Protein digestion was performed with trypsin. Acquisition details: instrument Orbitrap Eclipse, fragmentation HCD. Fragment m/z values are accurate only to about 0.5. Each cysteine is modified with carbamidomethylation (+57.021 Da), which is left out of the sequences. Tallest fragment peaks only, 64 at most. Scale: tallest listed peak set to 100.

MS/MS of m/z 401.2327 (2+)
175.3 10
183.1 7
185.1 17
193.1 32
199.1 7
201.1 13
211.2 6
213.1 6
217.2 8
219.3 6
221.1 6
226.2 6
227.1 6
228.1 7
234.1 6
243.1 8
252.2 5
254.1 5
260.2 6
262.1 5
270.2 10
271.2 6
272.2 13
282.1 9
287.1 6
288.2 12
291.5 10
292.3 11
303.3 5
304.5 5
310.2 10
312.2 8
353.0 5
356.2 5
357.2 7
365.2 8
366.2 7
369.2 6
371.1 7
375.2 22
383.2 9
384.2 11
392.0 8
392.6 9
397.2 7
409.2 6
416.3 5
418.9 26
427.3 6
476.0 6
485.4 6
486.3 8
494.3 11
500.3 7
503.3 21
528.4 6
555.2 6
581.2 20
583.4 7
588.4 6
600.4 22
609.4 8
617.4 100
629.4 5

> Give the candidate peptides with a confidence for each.
ALNQSLR 99%

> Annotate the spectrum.
175.3 y_1, 185.1 b_2, 270.2 y_2-H2O, 282.1 b_3-NH3, 288.2 y_2, 375.2 y_3, 409.2 b_4-H2O, 427.3 b_4, 503.3 y_4, 600.4 y_5-NH3, 609.4 b_6-H2O, 617.4 y_5

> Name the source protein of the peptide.
Integrator complex subunit 1 (Ints1, Q6P4S8), residues 857 to 863 (other genes whose proteins hold it: 1).

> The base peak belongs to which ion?
The m/z 617.4 peak is y_5, meaning the last 5 residues (NQSLR), charge 1+.

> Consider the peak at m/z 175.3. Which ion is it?
For m/z 175.3, the assignment is y_1: the last residue (R), charge 1+.

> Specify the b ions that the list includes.
b2 and b4.